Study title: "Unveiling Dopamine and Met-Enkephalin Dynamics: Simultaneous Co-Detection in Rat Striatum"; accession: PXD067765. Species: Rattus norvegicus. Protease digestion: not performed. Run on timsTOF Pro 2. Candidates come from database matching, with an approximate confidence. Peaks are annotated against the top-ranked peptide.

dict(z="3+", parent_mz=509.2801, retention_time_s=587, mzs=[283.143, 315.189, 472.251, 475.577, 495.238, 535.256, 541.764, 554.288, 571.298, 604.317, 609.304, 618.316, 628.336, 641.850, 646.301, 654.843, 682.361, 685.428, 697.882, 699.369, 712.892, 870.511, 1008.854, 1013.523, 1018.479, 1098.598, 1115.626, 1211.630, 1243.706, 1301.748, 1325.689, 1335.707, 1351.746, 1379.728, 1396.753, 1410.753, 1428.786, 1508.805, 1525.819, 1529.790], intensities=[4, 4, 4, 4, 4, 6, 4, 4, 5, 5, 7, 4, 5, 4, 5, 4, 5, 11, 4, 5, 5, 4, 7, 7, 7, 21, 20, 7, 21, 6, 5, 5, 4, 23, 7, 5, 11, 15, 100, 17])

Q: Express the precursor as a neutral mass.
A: 1524.818 Da, the result of (m/z minus 1.00728) times 3.

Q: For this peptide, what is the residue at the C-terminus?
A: Lysine, i.e. K.

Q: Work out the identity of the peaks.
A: y6 at 685.428, y8 at 870.511, y11 at 1115.626, y12 at 1243.706, y14 at 1428.786, b3 at 283.143, b11 at 1098.598, b12 at 1211.630, b13^2 at 654.843, b14 at 1379.728, y14-H2O at 1410.753, a14 at 1351.746, precursor at 1525.819

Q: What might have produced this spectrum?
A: PGQKGTSNATRIPAK
Confidence: 99%